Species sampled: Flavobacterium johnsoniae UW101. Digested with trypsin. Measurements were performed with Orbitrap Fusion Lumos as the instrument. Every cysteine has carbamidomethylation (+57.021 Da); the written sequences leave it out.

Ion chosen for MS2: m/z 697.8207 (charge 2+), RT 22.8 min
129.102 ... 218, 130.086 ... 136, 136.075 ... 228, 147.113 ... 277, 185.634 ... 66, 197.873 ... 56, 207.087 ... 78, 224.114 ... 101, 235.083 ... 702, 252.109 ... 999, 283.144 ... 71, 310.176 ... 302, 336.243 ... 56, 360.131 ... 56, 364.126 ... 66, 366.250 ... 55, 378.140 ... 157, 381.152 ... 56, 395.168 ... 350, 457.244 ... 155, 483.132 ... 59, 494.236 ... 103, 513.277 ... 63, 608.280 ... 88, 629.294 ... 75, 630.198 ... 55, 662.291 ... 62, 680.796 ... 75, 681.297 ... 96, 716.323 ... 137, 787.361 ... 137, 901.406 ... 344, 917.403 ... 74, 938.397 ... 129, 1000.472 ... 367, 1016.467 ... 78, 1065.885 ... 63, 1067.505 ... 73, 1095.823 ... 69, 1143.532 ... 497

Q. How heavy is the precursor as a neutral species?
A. 1393.627 Da, where the mass equals 2 times (m/z − 1.00728).

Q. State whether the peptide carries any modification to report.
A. Yes, as follows: methylation on E3.

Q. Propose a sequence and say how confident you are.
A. NHE(me)VNASGDFYK, probable, 90%

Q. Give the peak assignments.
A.
  129.102 y1-H2O
  130.086 y1-NH3
  136.075 imm(Y)
  147.113 y1
  224.114 a2
  235.083 b2-NH3
  252.109 b2
  310.176 y2
  378.140 b3-NH3
  395.168 b3
  457.244 y3
  494.236 b4
  608.280 b5
  629.294 y5
  662.291 b6-NH3
  716.323 y6
  787.361 y7
  901.406 y8
  938.397 b9
  1000.472 y9
  1143.532 y10

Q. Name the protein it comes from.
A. YD repeat protein (Fjoh_0606, A5FMC0), residues 1746 to 1757.

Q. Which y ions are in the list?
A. y1, y2, y3, y5, y6, y7, y8, y9 and y10.

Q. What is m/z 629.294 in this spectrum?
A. What appears at m/z 629.294 is y5, namely the last 5 residues (GDFYK), charge 1+.

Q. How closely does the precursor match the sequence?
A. Expected m/z 697.8204; deviation +0.4 ppm.